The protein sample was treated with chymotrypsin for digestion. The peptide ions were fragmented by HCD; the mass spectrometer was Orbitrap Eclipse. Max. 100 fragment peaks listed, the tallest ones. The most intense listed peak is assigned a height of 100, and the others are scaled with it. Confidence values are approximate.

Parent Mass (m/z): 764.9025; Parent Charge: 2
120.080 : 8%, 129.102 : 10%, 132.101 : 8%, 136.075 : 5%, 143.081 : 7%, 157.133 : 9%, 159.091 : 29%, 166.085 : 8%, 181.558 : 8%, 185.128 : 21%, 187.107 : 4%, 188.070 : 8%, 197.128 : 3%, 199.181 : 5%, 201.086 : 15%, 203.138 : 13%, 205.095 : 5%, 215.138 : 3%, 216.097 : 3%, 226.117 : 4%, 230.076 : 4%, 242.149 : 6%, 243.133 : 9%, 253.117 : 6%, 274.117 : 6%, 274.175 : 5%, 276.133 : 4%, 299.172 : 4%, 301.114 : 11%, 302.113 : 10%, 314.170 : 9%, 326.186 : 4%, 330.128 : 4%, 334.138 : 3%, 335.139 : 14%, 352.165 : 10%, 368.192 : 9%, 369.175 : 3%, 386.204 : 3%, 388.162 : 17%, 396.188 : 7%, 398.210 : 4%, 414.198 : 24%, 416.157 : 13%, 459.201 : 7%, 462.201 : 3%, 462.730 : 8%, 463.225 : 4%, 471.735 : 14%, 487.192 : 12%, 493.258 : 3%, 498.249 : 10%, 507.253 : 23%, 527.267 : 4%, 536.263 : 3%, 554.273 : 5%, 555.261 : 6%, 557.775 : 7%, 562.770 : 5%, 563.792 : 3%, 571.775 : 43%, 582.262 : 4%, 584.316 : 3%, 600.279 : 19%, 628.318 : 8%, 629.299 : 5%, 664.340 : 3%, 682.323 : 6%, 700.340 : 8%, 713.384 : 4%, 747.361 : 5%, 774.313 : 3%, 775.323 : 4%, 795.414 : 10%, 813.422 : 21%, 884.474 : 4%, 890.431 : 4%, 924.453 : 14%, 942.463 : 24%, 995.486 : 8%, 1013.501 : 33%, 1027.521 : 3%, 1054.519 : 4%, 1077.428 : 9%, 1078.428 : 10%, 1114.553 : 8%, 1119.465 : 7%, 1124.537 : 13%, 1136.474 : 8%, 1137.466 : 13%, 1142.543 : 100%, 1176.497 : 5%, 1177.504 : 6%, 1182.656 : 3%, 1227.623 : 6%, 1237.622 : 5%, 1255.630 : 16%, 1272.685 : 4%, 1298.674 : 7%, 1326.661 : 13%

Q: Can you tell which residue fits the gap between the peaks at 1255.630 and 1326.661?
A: The match is alanine (A): gap 71.031, residue mass 71.037.

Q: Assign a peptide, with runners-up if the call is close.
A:
1. ETQNRALEAELAAL, confident

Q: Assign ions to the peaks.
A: 1142.543 b10, 571.775 b10^2+, 1013.501 b9, 942.463 b8, 507.253 b9^2+, 813.422 b7, 185.128 y2-H2O, 1255.630 b11, 201.086 EA internal, 471.735 b8^2+, 924.453 b8-H2O, 203.138 y2, 1326.661 b12, 1124.537 b10-H2O, 498.249 b9-H2O^2+, 795.414 b7-H2O, 243.133 LE internal, 314.170 ALE internal, 628.318 b11^2+, 132.101 y1, 462.730 b8-H2O^2+, 700.340 b6, 1114.553 a10, 995.486 b9-H2O, 1298.674 a12, 143.081 AA internal, 682.323 b6-H2O, 629.299 b5, 562.770 b10-H2O^2+, 1237.622 b11-H2O, 274.175 y3, 463.225 b8-NH3^2+, 330.128 EAE internal, 398.210 b7-H2O^2+, 215.138 LE-CO internal

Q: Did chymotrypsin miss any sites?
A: Count: 2. Location: after L7 and L11.

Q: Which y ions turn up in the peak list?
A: y1, y2 and y3.

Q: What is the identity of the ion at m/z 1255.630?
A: m/z 1255.630 is assigned as b11, that is, the first 11 residues (ETQNRALEAEL), charge 1+.

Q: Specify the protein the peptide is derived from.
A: Alpha-internexin (INA, Q16352), residues 116 to 129.